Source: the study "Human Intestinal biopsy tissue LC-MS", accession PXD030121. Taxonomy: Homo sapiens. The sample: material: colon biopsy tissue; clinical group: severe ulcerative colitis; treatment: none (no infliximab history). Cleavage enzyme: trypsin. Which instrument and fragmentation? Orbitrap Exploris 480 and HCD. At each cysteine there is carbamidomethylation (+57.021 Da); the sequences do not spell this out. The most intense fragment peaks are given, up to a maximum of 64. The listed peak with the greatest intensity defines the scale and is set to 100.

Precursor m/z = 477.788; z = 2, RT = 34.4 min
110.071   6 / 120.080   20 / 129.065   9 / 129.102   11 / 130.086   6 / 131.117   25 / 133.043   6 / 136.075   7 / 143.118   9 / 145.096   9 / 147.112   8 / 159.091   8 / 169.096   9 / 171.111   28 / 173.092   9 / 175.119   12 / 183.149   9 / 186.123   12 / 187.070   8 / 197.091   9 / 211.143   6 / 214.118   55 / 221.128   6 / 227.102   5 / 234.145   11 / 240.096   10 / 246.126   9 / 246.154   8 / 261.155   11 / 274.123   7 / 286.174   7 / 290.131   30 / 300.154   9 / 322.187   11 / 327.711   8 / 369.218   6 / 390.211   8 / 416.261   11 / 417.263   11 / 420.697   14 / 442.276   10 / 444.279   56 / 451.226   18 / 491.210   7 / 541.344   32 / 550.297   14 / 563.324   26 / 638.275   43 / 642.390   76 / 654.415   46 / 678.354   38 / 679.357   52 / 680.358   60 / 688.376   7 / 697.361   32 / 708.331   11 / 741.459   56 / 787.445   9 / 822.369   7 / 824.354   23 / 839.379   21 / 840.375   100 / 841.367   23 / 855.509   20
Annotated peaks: y3 286.174 | y4 442.276 | y5 541.344 | y6 642.390 | y7 741.459 | y8 855.509 | b2 214.118 | y2-H2O 171.111 | b2-NH3 197.091 | a2 186.123
Sequences that fit:
* VNVTVRPGL, probability 99%
Modified residues: none; Molecular formula: C42H75N13O12; Monoisotopic mass: 953.5658 Da; Explained intensity: 24%; Bonds covered: 6 of 8; Neutral mass: 953.561 Da